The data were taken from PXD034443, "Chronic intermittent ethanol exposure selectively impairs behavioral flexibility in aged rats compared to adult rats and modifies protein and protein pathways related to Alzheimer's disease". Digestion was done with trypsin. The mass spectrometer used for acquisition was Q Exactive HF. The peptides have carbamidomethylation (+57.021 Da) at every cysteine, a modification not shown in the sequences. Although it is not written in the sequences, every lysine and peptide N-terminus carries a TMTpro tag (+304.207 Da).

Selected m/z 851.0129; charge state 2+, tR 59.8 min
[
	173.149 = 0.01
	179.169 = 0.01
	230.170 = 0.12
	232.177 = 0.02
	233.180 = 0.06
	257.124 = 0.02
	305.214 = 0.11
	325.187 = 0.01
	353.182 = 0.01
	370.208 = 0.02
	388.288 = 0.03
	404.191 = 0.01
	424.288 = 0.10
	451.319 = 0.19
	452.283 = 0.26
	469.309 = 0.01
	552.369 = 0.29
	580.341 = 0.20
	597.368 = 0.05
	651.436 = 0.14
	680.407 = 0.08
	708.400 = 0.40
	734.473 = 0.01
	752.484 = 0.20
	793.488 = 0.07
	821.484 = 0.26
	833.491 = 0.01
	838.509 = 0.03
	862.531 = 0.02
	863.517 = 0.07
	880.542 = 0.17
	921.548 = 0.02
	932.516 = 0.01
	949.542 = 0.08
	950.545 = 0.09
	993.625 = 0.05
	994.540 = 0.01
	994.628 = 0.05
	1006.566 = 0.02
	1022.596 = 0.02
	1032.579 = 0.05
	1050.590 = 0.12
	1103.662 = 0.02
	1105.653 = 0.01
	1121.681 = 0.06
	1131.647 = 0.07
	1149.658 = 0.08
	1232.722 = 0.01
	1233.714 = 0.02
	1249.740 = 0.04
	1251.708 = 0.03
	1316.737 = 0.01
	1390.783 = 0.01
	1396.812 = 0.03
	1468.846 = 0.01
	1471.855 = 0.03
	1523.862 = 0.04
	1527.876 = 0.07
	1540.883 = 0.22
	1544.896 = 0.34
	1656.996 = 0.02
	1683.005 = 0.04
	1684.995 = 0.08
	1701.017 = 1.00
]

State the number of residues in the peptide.
Residue count: 9.

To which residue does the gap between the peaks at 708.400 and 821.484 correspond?
They sit 113.084 apart, and that matches leucine or isoleucine (L/I) (residue mass 113.084).

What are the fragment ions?
257.124: int QQ, 305.214: tag ion, 370.208: int QQI, 424.288: a1, 451.319: y1, 452.283: b1, 552.369: y2, 580.341: b2, 651.436: y3, 680.407: a3, 708.400: b3, 734.473: y4-H2O, 752.484: y4, 793.488: a4, 821.484: b4, 862.531: y5-H2O, 863.517: y5-NH3, 880.542: y5, 921.548: a5, 932.516: b5-NH3, 949.542: b5, 950.545: b5 iso1, 993.625: y6, 994.628: y6 iso1, 1022.596: a6, 1032.579: b6-H2O, 1050.590: b6, 1121.681: y7, 1131.647: b7-H2O, 1149.658: b7, 1232.722: y8-NH3, 1249.740: y8, 1701.017: parent

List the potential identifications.
#1 FQQIQTVTK (prob. 0.99)

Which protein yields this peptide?
Excitatory amino acid transporter 2 (Slc1a2, P31596), residues 185 to 193; it is shared, with other genes numbering 4.

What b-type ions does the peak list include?
b1, b2, b3, b4, b5, b6 and b7.